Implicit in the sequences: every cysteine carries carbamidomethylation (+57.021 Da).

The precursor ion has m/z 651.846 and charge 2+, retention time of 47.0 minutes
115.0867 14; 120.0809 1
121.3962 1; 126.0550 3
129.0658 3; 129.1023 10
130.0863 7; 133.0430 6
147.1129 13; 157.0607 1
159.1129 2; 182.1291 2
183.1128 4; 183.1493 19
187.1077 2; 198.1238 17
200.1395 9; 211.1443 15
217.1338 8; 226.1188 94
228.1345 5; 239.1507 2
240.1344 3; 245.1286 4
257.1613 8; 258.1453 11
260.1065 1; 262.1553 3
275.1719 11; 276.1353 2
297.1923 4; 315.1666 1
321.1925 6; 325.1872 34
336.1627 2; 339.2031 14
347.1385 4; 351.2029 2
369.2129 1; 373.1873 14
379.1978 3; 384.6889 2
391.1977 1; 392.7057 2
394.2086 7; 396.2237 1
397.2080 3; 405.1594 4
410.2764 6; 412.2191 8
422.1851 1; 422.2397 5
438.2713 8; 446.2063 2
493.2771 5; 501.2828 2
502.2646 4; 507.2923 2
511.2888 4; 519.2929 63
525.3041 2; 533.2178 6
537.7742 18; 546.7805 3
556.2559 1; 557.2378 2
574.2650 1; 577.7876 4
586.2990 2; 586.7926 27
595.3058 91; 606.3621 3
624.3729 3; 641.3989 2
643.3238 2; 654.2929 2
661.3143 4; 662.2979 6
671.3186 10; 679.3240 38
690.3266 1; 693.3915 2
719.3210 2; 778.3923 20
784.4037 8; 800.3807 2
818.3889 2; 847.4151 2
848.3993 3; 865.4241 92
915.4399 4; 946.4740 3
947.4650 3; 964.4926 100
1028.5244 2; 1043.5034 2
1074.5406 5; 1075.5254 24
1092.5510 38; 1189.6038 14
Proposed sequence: IPQVSVCPFQK
Certainty: secure
Other candidates: nothing close
Calculated mass: 1301.6802 Da
Intensity explained: 90%
Cleavages seen: 10 of 10
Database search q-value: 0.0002
Order not fixed by the main ion series: none
What each peak is: immonium F at 120.08; y1-18 at 129.10; y1-17 at 130.09; immonium C(cam) at 133.04; y1 at 147.11; int(VS-28) at 159.11; a2 at 183.15; int(VS) at 187.11; int(PQ-28) at 198.12; int(QV-28) at 200.14; b2 at 211.14; int(PF-28) at 217.13; int(PQ) at 226.12; int(QV) at 228.13; int(PF) at 245.13; y2-18 at 257.16; y2-17 at 258.15; int(VC) at 260.11; y2 at 275.17; int(FQ) at 276.14; int(QVS) at 315.17; b3-18 at 321.19; int(PQV) at 325.19; b3 at 339.20; int(SVC) at 347.14; int(PFQ) at 373.19; int(CPF) at 405.16; a4 at 410.28; int(PQVS) at 412.22; y3 at 422.24; b4 at 438.27; int(VSVC) at 446.21; y4-18 at 501.28; y4-17 at 502.26; b5-18 at 507.29; int(PQVSV) at 511.29; y4 at 519.29; b5 at 525.30; int(CPFQ) at 533.22; y9-18^2 at 537.77; y9^2 at 546.78; y10-18^2 at 586.30; y10-17^2 at 586.79; y10^2 at 595.31; b6-18 at 606.36; b6 at 624.37; y5-17 at 662.30; int(PQVSVC) at 671.32; y5 at 679.32; y6 at 778.39; b7 at 784.40; y7-18 at 847.42; y7-17 at 848.40; y7 at 865.42; y8-18 at 946.47; y8-17 at 947.47; y8 at 964.49; b9 at 1028.52; y9-18 at 1074.54; y9-17 at 1075.53; y9 at 1092.55; y10 at 1189.60

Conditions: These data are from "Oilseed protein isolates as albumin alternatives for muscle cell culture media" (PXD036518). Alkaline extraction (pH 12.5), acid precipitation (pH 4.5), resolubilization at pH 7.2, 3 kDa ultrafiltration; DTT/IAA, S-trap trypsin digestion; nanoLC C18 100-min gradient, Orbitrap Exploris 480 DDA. Conditions of this sample: organism: Brassica napus; material: rapeseed protein isolate; extract: alkaline extraction, acid precipitation, soluble at pH 7.2, ultrafiltration 3 kDa. For digestion, trypsin was used. The peptide ions were fragmented by HCD; the mass spectrometer was Orbitrap Exploris 480.